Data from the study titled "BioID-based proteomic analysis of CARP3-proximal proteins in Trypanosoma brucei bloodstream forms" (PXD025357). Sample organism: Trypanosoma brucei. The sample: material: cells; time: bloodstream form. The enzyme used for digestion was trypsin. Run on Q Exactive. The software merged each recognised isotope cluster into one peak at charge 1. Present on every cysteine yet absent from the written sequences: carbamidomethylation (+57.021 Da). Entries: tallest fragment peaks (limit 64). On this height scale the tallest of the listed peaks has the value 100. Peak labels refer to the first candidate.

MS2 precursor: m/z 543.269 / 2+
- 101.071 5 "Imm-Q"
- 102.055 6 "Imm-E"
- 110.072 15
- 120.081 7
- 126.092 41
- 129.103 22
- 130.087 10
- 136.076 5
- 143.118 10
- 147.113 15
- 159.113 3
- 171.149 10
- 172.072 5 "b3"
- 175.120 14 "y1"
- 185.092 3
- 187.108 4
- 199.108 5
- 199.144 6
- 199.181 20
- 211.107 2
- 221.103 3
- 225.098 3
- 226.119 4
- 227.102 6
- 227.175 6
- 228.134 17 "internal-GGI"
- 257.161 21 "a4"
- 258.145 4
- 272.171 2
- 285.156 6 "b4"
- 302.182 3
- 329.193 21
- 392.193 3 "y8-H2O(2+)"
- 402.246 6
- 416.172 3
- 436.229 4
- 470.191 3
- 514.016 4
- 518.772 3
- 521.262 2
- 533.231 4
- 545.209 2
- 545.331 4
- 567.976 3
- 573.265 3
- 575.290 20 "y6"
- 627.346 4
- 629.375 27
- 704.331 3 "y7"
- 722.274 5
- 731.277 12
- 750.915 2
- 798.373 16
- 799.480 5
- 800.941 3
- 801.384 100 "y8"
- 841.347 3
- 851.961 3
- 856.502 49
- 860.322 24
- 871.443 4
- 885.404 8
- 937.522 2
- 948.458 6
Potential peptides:
1. GGGIPESGAQGR (prob. 90%)
Modified residues: none | Matched intensity: 31% | Cleavages seen: 5 of 11 | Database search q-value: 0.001